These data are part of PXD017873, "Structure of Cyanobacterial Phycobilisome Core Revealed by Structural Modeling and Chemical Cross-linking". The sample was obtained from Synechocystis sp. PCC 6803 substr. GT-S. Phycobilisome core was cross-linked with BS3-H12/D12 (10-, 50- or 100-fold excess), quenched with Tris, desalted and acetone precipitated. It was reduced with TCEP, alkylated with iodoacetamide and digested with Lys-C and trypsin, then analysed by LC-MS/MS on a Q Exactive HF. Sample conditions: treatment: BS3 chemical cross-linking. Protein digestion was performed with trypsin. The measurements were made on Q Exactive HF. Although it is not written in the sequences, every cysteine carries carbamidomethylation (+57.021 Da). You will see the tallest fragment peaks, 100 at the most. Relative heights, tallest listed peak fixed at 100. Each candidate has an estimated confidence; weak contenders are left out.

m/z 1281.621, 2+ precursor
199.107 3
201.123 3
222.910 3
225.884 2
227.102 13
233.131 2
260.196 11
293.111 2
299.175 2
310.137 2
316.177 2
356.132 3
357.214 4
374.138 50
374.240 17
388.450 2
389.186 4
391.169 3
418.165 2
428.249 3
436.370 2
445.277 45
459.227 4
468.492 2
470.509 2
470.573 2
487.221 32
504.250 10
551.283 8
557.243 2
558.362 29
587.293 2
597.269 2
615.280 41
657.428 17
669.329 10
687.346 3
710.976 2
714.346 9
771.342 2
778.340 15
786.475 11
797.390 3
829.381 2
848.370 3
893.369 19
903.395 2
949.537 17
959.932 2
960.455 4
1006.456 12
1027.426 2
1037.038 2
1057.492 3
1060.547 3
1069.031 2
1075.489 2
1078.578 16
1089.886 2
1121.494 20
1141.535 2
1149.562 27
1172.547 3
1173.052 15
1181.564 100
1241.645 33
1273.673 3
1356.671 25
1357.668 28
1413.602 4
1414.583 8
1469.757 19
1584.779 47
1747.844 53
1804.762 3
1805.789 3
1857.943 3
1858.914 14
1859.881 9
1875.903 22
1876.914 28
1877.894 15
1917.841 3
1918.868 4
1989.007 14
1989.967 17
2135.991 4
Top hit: TVPEM(+15.99)LQYDLDYEYEVIANLK (secure)
PTMs: oxidation on M5
Calculated monoisotopic mass: 2561.2247 Da
Intensity explained: 76%
Protein's organism: Synechocystis sp.
Stretches of unproven order: T1-V2, P3-M5, L20-K21
Assigned peaks: [(260.196, "y2+"), (374.240, "y3+"), (445.277, "y4+"), (558.362, "y5+"), (657.428, "y6+"), (786.475, "y7+"), (949.537, "y8+"), (1078.578, "y9+"), (1241.645, "y10+"), (1356.671, "y11+"), (1469.757, "y12+"), (1584.779, "y13+"), (1747.844, "y14+"), (1875.903, "y15+"), (1989.007, "y16+"), (1181.564, "y19++"), (201.123, "b2+"), (687.346, "b6+"), (357.214, "y3-NH3+"), (428.249, "y4-NH3+"), (1149.562, "y19-CH4SO++"), (1172.547, "y19-H2O++"), (1173.052, "y19-NH3++"), (669.329, "b6-H2O+"), (797.390, "b7-H2O+"), (960.455, "b8-H2O+"), (1075.489, "b9-H2O+"), (199.107, "internal-PE-CO"), (227.102, "internal-PE"), (293.111, "internal-YE"), (374.138, "internal-PEM(+15.99)"), (389.186, "internal-M(+15.99)LQ"), (487.221, "internal-PEM(+15.99)L"), (615.280, "internal-PEM(+15.99)LQ"), (778.340, "internal-PEM(+15.99)LQY"), (1357.668, "y11+ 13C"), (1876.914, "y15+ 13C")]